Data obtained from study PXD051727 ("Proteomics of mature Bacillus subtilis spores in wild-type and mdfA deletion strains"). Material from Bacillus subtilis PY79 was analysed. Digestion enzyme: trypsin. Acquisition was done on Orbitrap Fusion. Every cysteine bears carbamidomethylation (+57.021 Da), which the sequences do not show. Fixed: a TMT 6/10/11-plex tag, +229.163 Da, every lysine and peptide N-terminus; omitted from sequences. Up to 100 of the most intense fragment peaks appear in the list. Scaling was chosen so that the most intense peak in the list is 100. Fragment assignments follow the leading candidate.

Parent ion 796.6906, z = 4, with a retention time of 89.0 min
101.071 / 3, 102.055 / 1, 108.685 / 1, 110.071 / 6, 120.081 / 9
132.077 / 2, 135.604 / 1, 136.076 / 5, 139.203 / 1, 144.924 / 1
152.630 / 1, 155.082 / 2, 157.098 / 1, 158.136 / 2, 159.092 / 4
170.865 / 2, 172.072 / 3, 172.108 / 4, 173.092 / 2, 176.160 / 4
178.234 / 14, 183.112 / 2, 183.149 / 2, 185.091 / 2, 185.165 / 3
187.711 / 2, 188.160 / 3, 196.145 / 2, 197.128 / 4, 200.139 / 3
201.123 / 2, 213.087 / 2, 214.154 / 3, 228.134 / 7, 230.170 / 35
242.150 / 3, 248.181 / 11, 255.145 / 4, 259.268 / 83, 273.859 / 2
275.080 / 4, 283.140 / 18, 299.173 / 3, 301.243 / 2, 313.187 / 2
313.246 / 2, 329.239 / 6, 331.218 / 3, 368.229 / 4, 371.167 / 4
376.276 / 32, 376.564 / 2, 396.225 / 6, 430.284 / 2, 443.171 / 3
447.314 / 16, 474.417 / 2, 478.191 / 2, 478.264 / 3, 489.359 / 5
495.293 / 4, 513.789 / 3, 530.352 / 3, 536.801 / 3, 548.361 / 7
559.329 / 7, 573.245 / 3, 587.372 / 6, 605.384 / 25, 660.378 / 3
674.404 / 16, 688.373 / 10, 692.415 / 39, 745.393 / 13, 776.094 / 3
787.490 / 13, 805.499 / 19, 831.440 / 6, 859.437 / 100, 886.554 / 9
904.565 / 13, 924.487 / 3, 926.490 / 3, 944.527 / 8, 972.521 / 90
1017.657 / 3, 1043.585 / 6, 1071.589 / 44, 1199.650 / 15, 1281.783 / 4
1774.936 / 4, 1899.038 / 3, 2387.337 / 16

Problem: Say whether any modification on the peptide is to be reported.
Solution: No reportable modification.

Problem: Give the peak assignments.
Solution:
| m/z | ion |
|---|---|
| 376.276 | y(1) +K |
| 447.314 | y(2) +A |
| 548.361 | y(3) +T |
| 605.384 | y(4) +G |
| 692.415 | y(5) +S |
| 805.499 | y(6) +I |
| 904.565 | y(7) +V |
| 1017.657 | y(8) +I |
| 329.239 | b(1) +V |
| 430.284 | b(2) +T |
| 559.329 | b(3) +E |
| 688.373 | b(4) +E |
| 745.393 | b(5) +G |
| 859.437 | b(6) +N |
| 972.521 | b(7) +L |
| 1071.589 | b(8) +V |
| 1199.650 | b(9) +Q |
| 530.352 | y(3)-H2O |
| 587.372 | y(4)-H2O |
| 674.404 | y(5)-H2O |
| 787.490 | y(6)-H2O |
| 886.554 | y(7)-H2O |
| 1281.783 | y(11)-H2O |
| 301.243 | a(1) |
| 660.378 | a(4) |
| 831.440 | a(6) |
| 944.527 | a(7) |
| 155.082 | int. PG |
| 172.072 | int. GN |
| 173.092 | int. TA |
| 183.112 | int. IS-H2O |
| 200.139 | int. NL-CO |
| 201.123 | int. IS |
| 214.154 | int. QL-CO |
| 228.134 | int. NL |
| 242.150 | int. QL |
| 275.080 | int. NC |
| 283.140 | int. PGQ |
| 299.173 | int. LAN |
| 313.187 | int. QLA |
| 396.225 | int. PGQI |
| 443.171 | int. CPGQ |
| 495.293 | int. PGQIV |
| 101.071 | Q immonium |
| 102.055 | E immonium |
| 230.170 | intact tag |

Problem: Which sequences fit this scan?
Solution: VTEEGNLVQLANLNCPGQIVISGTAK (prob. 0.99)

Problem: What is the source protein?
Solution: Malonyl CoA-acyl carrier protein transacylase (fabD, P71019), residues 149 to 174.

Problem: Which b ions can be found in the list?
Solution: b1, b2, b3, b4, b5, b6, b7, b8 and b9.

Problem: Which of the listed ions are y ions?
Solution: y1, y2, y3, y4, y5, y6, y7 and y8.